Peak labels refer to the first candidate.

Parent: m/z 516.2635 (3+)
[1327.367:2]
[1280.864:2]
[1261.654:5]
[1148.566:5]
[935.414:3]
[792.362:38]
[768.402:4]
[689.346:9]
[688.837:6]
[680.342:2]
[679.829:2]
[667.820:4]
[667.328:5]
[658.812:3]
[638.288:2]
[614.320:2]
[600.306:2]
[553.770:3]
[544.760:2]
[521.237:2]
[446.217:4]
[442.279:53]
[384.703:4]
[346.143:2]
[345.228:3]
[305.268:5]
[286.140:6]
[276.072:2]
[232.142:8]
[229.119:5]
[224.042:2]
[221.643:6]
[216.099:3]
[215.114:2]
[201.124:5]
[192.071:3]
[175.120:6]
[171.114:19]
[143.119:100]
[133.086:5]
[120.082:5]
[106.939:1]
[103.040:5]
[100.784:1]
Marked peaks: 143.119 a2, 171.114 b2, 175.120 y1, 201.124 int LS, 215.114 y2-NH3, 216.099 int SQ, 221.643 y4++, 229.119 int ID, 232.142 y2, 286.140 b3, 345.228 y3, 442.279 y4, 614.320 b6, 679.829 y13-H2O++, 680.342 y13-NH3++, 688.837 y13++, 1148.566 y11, 1261.654 y12
Best candidate: GIDLSQVPTGDPLGR plus a sodium ion in place of a proton (+21.982 Da), site not determined
Assignment confidence: 0.90
Protein: Dihydrolipoyllysine-residue succinyltransferase component of 2-oxoglutarate dehydrogenase complex (odhB, P16263)
Residues: 136-150

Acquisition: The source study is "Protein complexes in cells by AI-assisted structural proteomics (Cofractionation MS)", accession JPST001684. The sample comes from Bacillus subtilis subsp. subtilis str. 168. The sample: strain: 168. Protease for the digest: trypsin. Spectra were acquired on Q Exactive.